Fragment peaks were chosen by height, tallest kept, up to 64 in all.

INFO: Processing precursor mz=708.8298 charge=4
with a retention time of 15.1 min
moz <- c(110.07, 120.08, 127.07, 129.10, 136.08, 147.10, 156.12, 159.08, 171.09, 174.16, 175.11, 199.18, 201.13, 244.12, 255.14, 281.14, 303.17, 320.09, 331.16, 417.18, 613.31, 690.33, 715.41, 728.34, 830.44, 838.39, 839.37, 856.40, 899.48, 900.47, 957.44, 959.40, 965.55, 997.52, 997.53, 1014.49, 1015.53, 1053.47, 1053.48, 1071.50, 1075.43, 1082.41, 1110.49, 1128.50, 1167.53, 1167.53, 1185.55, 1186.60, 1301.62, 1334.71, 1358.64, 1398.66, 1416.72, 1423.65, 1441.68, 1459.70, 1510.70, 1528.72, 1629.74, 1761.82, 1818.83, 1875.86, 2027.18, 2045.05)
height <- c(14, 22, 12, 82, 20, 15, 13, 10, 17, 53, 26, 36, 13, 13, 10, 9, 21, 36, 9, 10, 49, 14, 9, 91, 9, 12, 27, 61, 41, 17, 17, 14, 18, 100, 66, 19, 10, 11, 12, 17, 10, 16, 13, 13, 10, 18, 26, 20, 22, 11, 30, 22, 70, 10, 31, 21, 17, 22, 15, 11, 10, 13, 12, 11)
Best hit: LITHIHDGQGNDGTSTGGGGTQDYFQR (confidence 0.99)
Mods: none; Chemical formula: C118H178N38O44; Monoisotopic mass: 2831.2859 Da; Precursor mass error: +1.5 ppm; Matched intensity: 47%; Bonds covered: 15 of 26; Neutral mass: 2831.290 Da; Residues whose order the peaks leave open: L1-H6, G8-Q9, G10-N11, S15-T16, Y24-R27
Fragment ions: 110.07 imm. H, 136.08 imm. Y, 613.31 y4, 715.41 b6, 728.34 y5, 830.44 b7, 838.39 y6-H2O, 839.37 y6-NH3, 856.40 y6, 957.44 y7, 997.52 b9-H2O, 1015.53 b9, 1053.47 y9-H2O, 1071.50 y9, 1110.49 b23(2+), 1128.50 y10, 1167.53 y11-H2O, 1185.55 y11, 1186.60 b11, 1301.62 b12, 1358.64 b13, 1441.68 b14-H2O, 1459.70 b14, 1528.72 b15-H2O, 1629.74 b16-H2O, 1761.82 b18, 1818.83 b19, 1875.86 b20

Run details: Enzyme used for proteolysis: trypsin.